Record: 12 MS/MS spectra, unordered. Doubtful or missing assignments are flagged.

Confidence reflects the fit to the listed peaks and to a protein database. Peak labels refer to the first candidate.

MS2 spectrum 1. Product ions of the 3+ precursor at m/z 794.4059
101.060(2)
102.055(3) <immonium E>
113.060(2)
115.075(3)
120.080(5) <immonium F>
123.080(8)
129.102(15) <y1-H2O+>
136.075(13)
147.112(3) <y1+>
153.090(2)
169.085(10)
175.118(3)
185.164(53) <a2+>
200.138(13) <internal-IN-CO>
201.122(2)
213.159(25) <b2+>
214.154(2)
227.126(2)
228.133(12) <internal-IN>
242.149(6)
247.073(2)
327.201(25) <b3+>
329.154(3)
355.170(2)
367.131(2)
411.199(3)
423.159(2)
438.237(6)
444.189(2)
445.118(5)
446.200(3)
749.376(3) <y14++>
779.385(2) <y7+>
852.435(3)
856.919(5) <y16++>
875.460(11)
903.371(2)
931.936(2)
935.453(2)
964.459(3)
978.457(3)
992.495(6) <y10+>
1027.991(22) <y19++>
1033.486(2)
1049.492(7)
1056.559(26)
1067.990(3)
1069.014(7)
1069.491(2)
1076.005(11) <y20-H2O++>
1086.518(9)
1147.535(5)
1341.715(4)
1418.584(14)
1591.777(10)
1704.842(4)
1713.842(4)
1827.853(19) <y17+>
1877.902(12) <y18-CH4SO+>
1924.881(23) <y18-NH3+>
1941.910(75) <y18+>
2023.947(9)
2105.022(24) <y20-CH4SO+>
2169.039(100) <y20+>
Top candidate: VINLNDNTFTEKGGVAM(+15.99)AETLK
Probability correct: 90%
Other possibilities: none in contention

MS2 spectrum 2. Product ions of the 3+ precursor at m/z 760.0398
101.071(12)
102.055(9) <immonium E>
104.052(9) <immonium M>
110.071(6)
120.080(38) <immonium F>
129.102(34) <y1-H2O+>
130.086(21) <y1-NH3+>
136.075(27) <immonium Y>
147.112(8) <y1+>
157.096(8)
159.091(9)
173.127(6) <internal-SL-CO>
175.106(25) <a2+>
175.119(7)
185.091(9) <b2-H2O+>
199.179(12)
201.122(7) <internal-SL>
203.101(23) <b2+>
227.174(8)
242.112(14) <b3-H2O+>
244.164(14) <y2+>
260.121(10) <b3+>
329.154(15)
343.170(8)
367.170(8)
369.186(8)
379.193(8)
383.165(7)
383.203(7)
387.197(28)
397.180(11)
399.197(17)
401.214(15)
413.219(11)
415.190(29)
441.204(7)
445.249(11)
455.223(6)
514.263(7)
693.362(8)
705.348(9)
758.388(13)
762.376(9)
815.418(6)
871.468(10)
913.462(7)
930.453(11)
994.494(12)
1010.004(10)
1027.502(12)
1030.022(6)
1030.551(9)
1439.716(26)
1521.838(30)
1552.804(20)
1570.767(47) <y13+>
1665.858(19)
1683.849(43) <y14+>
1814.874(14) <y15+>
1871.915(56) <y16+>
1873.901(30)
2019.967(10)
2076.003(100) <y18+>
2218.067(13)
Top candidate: TTGFGMIYDSLDYAKKNEPK
Probability correct: 90%
Other possibilities: none in contention

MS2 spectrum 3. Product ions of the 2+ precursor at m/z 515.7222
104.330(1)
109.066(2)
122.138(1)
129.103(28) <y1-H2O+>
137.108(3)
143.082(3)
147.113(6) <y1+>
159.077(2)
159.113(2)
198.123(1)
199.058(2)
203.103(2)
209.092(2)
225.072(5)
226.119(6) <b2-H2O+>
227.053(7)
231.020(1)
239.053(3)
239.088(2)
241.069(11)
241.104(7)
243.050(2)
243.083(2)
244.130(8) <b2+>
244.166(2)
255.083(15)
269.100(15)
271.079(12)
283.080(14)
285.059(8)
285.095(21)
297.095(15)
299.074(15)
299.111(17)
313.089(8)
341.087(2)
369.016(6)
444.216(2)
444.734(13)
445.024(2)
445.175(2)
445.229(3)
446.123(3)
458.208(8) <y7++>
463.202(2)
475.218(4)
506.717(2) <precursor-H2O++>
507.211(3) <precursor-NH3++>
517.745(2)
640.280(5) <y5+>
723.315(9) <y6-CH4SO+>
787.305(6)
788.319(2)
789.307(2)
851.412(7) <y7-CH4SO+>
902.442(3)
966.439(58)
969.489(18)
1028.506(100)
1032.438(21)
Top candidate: DKM(+15.99)C(+57.02)SM(+15.99)VK
Probability correct: 90%
Other possibilities: none in contention

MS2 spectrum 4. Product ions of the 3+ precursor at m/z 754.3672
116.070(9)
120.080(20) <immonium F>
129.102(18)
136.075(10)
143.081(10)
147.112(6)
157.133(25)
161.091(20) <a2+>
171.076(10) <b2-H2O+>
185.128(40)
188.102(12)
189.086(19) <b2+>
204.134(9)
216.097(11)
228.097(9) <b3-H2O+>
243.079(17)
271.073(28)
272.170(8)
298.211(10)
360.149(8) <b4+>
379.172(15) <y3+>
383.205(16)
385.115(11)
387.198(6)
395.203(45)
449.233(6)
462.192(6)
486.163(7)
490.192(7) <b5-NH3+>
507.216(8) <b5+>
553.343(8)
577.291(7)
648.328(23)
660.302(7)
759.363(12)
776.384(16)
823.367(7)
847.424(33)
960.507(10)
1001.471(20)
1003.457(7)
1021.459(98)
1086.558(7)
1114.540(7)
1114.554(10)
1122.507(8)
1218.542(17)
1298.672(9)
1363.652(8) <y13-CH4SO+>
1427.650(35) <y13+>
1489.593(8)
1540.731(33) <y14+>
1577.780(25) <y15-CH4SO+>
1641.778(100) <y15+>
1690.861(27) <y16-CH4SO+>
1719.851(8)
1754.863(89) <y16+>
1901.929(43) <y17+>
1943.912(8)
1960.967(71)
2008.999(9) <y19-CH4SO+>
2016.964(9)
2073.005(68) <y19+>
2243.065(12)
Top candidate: STGNFLTLSQAVDKFSADGM(+15.99)R
Probability correct: 90%
Other possibilities: none in contention

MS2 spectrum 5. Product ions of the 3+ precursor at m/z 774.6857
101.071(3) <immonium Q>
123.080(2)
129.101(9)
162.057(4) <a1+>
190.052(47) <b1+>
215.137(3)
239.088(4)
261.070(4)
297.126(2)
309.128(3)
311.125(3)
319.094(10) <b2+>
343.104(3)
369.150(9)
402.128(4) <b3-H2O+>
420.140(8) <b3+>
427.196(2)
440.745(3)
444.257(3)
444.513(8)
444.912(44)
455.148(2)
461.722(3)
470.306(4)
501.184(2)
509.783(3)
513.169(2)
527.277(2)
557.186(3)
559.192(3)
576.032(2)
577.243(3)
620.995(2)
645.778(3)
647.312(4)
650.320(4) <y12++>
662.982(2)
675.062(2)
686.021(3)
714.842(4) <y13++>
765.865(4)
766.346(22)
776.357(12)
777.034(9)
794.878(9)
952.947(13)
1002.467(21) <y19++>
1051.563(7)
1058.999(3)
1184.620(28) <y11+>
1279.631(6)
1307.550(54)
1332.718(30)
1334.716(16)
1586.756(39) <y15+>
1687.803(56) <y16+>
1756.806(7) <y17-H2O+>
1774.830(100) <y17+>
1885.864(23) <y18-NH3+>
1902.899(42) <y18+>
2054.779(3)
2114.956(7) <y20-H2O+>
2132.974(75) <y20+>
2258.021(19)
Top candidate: (+42.01)-M(+15.99)ETQSTGTEDGFTPVTHRGGR
Probability correct: 90%
Other possibilities: none in contention

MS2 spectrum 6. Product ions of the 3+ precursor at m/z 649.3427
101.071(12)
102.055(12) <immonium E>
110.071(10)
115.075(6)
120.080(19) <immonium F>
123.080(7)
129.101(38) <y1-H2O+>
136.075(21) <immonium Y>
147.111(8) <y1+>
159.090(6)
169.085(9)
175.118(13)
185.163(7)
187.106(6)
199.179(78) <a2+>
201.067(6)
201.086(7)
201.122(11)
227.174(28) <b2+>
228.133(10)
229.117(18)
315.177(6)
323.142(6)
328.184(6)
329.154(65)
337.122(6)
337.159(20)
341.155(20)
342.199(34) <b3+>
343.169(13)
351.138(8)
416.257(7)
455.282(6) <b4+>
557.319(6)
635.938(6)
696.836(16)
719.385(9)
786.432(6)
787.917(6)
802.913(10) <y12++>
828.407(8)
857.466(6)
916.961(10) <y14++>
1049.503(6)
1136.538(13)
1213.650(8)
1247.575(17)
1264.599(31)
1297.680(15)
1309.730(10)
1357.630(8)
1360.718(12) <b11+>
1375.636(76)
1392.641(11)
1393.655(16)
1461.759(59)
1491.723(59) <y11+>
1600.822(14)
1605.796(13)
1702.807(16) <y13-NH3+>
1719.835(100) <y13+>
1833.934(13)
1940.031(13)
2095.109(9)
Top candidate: ILDLLFIC(+57.02)VLC(+57.02)FEYK
Probability correct: 90%
Other possibilities: none in contention

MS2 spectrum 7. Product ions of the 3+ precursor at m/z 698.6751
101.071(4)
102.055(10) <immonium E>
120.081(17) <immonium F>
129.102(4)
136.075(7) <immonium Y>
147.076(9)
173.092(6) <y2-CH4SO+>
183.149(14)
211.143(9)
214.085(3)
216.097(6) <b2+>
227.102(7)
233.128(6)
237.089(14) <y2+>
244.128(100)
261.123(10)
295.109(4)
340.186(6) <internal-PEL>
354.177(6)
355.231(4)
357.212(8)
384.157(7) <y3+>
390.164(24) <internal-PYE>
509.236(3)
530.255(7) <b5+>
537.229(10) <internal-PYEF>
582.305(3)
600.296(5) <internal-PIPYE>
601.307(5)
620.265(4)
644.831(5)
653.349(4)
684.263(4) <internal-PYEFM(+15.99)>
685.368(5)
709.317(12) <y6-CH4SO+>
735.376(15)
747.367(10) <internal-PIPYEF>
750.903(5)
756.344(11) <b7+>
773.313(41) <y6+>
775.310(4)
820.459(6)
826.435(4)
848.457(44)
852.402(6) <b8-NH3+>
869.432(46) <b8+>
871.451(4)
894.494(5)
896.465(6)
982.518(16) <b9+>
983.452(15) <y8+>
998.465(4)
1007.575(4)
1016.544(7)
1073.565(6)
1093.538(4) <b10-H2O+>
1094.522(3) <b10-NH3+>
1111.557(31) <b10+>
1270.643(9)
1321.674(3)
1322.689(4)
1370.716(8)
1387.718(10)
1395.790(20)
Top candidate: TNGKEPELLEPIPYEFM(+15.99)A
Probability correct: 99%
Other possibilities: none in contention

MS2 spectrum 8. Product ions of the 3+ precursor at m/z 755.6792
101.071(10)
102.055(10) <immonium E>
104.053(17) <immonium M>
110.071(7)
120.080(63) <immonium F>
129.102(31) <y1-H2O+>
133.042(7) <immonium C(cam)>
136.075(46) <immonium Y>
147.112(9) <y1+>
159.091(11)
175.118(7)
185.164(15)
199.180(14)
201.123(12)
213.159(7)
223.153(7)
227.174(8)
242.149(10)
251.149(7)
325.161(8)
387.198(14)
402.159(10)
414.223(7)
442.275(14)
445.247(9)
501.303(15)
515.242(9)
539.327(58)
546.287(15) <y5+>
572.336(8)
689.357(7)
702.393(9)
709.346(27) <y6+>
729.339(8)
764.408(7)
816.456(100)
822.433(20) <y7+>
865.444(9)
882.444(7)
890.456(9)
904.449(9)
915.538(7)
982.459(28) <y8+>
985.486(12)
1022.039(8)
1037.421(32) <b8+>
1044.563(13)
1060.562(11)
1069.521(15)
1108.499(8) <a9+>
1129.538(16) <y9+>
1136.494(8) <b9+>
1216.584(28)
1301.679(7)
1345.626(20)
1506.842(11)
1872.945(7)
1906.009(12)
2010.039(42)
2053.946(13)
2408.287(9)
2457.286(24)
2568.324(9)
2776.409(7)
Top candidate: MNC(+57.02)DRVFNVFC(+57.02)LYGNVEK
Probability correct: 90%
Other possibilities: none in contention

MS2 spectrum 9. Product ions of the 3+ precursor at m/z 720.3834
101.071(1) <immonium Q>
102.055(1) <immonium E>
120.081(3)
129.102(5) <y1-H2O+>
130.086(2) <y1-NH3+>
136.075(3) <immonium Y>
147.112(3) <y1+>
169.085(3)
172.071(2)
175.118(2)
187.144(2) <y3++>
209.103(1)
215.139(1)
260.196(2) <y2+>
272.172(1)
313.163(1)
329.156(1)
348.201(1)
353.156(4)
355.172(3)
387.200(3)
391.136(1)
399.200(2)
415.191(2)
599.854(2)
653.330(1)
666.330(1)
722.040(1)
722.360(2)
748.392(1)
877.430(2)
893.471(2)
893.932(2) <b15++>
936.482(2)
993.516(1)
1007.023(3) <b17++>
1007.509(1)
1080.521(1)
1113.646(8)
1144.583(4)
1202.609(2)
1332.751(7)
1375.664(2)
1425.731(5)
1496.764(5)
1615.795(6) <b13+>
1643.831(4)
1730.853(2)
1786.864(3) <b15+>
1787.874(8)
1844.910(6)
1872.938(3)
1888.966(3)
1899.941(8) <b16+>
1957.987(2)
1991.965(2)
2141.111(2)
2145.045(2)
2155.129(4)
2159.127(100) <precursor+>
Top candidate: IQRRGPC(+57.02)IIYNEDNGIIK
Probability correct: 60%
Other possibilities: none in contention

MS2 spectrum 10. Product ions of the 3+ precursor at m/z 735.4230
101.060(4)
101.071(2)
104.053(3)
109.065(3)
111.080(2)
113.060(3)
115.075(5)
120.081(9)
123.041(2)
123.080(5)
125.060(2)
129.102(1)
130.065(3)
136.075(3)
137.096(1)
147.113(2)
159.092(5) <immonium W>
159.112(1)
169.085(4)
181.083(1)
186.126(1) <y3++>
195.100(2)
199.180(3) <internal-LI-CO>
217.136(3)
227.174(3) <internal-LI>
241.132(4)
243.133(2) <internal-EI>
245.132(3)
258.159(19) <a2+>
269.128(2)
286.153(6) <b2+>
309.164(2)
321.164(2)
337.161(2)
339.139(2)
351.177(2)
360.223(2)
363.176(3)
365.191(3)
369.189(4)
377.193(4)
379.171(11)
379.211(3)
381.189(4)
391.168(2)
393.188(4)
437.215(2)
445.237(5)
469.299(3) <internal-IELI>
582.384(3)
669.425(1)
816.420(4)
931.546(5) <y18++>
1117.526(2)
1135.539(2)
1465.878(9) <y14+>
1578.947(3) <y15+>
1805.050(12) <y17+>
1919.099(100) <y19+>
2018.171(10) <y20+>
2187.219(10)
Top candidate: WVGGPEIELIAIATGGRIVPR
Probability correct: 90%
Other possibilities: none in contention

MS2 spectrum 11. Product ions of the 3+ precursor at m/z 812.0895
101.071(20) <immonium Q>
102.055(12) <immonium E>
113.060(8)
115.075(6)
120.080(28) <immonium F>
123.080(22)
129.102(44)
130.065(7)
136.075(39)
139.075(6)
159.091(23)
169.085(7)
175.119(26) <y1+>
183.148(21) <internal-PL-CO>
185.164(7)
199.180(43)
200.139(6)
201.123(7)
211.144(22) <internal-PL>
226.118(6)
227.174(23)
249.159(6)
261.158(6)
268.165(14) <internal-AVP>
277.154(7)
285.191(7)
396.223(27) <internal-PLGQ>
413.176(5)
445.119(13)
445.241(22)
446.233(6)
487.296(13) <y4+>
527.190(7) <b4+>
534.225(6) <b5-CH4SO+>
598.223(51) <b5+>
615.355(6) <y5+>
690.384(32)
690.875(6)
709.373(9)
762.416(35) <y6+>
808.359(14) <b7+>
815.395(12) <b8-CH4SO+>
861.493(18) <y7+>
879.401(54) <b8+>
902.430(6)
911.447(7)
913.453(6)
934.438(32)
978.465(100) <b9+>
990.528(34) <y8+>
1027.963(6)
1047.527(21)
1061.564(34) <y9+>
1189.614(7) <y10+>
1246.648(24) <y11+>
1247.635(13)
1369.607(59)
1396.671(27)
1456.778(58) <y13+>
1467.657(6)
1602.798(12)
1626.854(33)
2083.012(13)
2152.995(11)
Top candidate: (+42.01)-M(+15.99)EHAAPLAVPLGQAEVFQALQR
Probability correct: 98%
Other possibilities: none in contention

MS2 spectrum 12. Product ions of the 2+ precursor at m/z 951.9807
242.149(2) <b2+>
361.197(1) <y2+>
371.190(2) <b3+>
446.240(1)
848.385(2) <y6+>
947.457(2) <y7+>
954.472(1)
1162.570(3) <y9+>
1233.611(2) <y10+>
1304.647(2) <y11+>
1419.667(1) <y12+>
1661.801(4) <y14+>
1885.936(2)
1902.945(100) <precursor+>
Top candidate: LQELDAASKVTEQEWR
Probability correct: 99%
Other possibilities: none in contention

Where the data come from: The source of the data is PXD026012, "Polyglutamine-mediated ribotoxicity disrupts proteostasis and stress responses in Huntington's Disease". Species listed for the study: Homo sapiens and Mus musculus. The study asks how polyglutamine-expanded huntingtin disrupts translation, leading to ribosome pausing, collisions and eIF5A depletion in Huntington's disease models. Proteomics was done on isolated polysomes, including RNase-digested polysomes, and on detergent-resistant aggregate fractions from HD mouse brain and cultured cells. Protease: trypsin. Fragment m/z values are singly charged equivalents where a charge could be assigned, and as recorded otherwise.